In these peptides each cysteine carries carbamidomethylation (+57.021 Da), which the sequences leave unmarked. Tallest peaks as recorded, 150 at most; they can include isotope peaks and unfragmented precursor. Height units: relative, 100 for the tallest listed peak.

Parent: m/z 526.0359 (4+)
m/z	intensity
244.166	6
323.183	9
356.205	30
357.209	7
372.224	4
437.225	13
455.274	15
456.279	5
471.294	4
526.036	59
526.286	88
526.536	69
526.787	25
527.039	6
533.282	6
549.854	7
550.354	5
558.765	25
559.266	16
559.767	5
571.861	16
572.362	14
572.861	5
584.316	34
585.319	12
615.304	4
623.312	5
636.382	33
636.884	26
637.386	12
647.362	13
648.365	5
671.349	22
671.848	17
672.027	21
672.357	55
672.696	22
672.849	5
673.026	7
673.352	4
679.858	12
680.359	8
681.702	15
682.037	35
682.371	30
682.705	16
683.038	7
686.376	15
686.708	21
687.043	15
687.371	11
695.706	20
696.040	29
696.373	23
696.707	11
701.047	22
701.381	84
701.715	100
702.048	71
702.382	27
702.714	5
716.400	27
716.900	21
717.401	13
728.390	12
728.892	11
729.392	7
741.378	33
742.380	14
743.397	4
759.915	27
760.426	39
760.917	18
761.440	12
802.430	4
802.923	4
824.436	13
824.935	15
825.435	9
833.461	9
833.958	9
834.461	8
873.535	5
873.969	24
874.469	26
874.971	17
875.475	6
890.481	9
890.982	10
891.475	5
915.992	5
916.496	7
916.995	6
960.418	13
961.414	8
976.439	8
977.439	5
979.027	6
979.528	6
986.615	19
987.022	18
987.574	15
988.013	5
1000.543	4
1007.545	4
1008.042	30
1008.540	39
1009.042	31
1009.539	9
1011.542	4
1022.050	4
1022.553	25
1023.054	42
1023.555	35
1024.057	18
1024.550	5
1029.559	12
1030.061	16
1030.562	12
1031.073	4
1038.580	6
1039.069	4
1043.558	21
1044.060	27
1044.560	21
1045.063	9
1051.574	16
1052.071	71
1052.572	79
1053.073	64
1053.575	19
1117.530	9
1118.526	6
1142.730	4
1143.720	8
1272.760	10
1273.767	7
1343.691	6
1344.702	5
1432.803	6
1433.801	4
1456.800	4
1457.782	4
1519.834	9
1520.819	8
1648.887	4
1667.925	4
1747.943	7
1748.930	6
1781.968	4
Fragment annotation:
y2 244.166
c3 323.183
z3 356.205
z3 isotope 357.209
y3 372.224
c4 437.225
z4 455.274
z4+H 456.279
y4 471.294
precursor++++ 526.036
precursor++++ isotope 526.286
precursor++++ 2nd isotope 526.536
precursor++++ 3rd isotope 526.787
z9++ 558.765
z9++ isotope 559.266
z9++ 2nd isotope 559.767
c10++ 571.861
c10++ isotope 572.362
c10++ 2nd isotope 572.861
z5 584.316
z5 isotope 585.319
z10++ 615.304
c11++ 636.382
c11++ isotope 636.884
c11++ 2nd isotope 637.386
c6 647.362
c6 isotope 648.365
z6 671.349
z17+++ 672.027
z6+H 672.357
y6 687.371
precursor+++ 701.047
c12++ 716.400
c12++ isotope 716.900
c12++ 2nd isotope 717.401
z12++ 728.390
z12++ isotope 728.892
z12++ 2nd isotope 729.392
c13++ 759.915
c14++ 824.436
c14++ isotope 824.935
c14++ 2nd isotope 825.435
z14++ 833.461
z14++ isotope 833.958
z14++ 2nd isotope 834.461
c8 873.535
c15++ 873.969
c15++ isotope 874.469
c15++ 2nd isotope 874.971
c15++ 3rd isotope 875.475
z15++ 890.481
z15++ isotope 890.982
z8 960.418
z8 isotope 961.414
y8 976.439
y8 isotope 977.439
c9 986.615
z17++ 1007.545
z9+H 1117.530
z9+H isotope 1118.526
z11+H 1343.691
z11+H isotope 1344.702
Sequence: AHPNLPILIRECSEVQPK
Confidence: 0.99
Alternative assignments: n/a
Modifications: only the fixed ones
Formula: C92H153N27O27S
Precursor error: -0.2 ppm
Intensity explained: 40%
Bonds covered: 12 of 17
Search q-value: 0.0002
From protein: NADH dehydrogenase [ubiquinone] 1 alpha subcomplex subunit 2 (Ndufa2, Q9CQ75)
Location: 47-64
Neutral mass: 2100.114 Da

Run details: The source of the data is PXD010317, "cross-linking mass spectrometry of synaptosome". The biological material was derived from Mus musculus. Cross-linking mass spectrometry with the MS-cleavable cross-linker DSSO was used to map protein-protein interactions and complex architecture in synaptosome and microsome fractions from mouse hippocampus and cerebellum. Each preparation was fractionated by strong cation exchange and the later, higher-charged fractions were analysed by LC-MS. Proteins were cut into peptides with trypsin. Note that the data were acquired on LTQ Orbitrap Elite with ETD fragmentation.